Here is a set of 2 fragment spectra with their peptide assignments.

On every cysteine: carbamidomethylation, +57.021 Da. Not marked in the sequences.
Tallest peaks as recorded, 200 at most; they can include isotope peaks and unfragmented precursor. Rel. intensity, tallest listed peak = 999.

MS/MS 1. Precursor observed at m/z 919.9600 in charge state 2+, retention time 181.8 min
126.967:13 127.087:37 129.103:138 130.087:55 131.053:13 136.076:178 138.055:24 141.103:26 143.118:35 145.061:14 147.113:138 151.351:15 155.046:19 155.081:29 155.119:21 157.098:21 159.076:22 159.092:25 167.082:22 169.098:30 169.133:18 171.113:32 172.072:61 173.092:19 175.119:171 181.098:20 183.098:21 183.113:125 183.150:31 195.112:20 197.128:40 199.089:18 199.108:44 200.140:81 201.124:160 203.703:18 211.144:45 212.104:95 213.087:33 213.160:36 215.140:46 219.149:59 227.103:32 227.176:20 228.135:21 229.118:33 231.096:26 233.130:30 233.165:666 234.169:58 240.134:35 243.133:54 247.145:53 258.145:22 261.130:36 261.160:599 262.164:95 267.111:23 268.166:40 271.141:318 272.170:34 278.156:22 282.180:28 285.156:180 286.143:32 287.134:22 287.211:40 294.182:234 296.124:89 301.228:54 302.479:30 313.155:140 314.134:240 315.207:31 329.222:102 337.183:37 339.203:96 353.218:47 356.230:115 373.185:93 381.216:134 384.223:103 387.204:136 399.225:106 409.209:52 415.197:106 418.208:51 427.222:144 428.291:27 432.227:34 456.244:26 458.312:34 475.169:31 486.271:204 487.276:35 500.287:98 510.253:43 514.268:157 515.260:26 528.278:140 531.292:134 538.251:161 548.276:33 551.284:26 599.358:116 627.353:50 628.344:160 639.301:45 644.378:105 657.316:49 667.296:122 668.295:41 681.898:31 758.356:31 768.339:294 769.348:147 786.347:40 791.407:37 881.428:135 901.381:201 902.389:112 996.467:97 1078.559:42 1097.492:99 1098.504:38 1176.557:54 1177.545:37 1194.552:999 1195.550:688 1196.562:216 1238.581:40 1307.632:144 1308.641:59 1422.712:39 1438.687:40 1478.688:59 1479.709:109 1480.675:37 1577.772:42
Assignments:
| m/z | ion |
|---|---|
| 147.113 | y(1)+ |
| 294.182 | y(2)+ |
| 409.209 | y(3)+ |
| 538.251 | y(4)+ |
| 667.296 | y(5)+ |
| 768.339 | y(6)+ |
| 881.428 | y(7)+ |
| 1097.492 | y(9)+ |
| 1194.552 | y(10)+ |
| 1307.632 | y(11)+ |
| 1478.688 | y(13)+ |
| 1577.772 | y(14)+ |
| 261.160 | b(2)+ |
| 531.292 | b(5)+ |
| 644.378 | b(6)+ |
| 129.103 | y(1)-H2O+ |
| 130.087 | y(1)-NH3+ |
| 1176.557 | y(10)-H2O+ |
| 514.268 | b(5)-NH3+ |
| 627.353 | b(6)-NH3+ |
| 233.165 | a(2)+ |
| 157.098 | internal-VG |
| 171.113 | internal-PT-CO |
| 172.072 | internal-GN |
| 181.098 | internal-PT-H2O |
| 183.150 | internal-LP-CO |
| 197.128 | internal-IT-H2O |
| 199.108 | internal-PT |
| 200.140 | internal-NL-CO |
| 201.124 | internal-DI-CO |
| 211.144 | internal-LP |
| 213.087 | internal-TE-H2O |
| 215.140 | internal-IT |
| 219.149 | internal-FV-CO |
| 228.135 | internal-NL |
| 229.118 | internal-DI |
| 231.096 | internal-TE |
| 247.145 | internal-FV |
| 271.141 | internal-VGN |
| 285.156 | internal-GNL |
| 296.124 | internal-PTD-H2O |
| 314.134 | internal-PTD |
| 384.223 | internal-VGNL |
| 418.208 | internal-FVGN |
| 427.222 | internal-LPTD |
| 475.169 | internal-TEED |
| 234.169 | a(2)+ M+1 |
| 262.164 | b(2)+ M+1 |
| 668.295 | y(5)+ M+1 |
| 769.348 | y(6)+ M+1 |
| 1098.504 | y(9)+ M+1 |
| 1195.550 | y(10)+ M+1 |
| 1196.562 | y(10)+ M+2 |
| 1308.641 | y(11)+ M+1 |
Candidate peptides:
1) LFVGNLPTDITEEDFK as its M+1 isotope, probability 0.90
Mods: none

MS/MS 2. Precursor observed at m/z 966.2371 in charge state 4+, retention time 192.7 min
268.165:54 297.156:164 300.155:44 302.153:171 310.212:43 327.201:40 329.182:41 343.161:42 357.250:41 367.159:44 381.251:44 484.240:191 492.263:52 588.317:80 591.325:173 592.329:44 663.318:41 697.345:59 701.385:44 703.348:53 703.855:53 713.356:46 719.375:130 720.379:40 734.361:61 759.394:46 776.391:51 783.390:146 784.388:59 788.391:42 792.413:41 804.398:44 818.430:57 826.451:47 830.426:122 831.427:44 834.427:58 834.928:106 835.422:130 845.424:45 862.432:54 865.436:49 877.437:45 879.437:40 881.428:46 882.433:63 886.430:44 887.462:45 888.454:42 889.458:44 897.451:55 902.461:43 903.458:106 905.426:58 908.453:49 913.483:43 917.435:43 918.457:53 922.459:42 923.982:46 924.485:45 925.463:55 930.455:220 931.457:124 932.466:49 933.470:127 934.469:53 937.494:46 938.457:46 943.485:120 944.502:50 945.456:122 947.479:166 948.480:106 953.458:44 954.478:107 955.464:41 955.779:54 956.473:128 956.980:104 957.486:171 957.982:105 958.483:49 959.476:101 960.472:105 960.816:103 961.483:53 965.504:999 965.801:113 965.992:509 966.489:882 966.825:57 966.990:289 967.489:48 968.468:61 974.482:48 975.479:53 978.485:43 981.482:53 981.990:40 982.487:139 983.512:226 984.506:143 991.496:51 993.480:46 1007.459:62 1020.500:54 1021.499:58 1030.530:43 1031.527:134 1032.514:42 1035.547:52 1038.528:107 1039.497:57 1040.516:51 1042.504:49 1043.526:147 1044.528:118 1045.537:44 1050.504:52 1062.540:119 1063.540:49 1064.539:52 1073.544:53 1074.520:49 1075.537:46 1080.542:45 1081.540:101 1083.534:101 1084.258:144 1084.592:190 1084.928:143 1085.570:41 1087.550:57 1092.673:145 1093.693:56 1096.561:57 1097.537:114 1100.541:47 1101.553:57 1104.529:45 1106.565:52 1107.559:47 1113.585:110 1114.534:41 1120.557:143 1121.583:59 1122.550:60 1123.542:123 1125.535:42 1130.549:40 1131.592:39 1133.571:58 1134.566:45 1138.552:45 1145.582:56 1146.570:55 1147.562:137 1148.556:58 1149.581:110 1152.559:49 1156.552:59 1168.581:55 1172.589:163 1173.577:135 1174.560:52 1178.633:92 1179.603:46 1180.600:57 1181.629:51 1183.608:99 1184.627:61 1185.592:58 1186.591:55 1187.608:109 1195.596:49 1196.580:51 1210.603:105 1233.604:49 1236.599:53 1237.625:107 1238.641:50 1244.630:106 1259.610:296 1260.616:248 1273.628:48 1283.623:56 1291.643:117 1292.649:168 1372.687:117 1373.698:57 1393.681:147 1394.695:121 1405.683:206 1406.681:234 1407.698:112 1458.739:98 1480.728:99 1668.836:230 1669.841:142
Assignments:
| m/z | ion |
|---|---|
| 484.240 | y(4)+ |
| 783.390 | y(7)+ |
| 930.455 | y(8)+ |
| 1043.526 | y(9)+ |
| 1172.589 | y(10)+ |
| 1259.610 | y(11)+ |
| 1372.687 | y(12)+ |
| 1668.836 | y(15)+ |
| 834.928 | y(15)++ |
| 1458.739 | y(27)++ |
| 908.453 | y(35)++++ |
| 302.153 | b(3)+ |
| 945.456 | b(10)+ |
| 1179.603 | b(12)+ |
| 1292.649 | b(13)+ |
| 1480.728 | b(15)+ |
| 1145.582 | b(23)++ |
| 933.470 | y(17)-H2O++ |
| 1133.571 | y(21)-H2O++ |
| 1064.539 | b(11)-H2O+ |
| 1236.599 | b(25)-NH3++ |
| 297.156 | internal-PAQ |
| 300.155 | internal-DAL |
| 329.182 | internal-INT |
| 784.388 | y(7)+ M+1 |
| 931.457 | y(8)+ M+1 |
| 932.466 | y(8)+ M+2 |
| 1044.528 | y(9)+ M+1 |
| 1045.537 | y(9)+ M+2 |
| 1180.600 | b(12)+ M+1 |
| 1260.616 | y(11)+ M+1 |
| 1373.698 | y(12)+ M+1 |
| 1669.841 | y(15)+ M+1 |
Candidate peptides:
1) VMAVDALASSHPLSTPASEINTPAQISELFDAISYSK as its M+1 isotope, probability 0.85
Mods: none

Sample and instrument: The sample under study is from Homo sapiens. The proteins were cleaved with trypsin. The fragments were produced by HCD.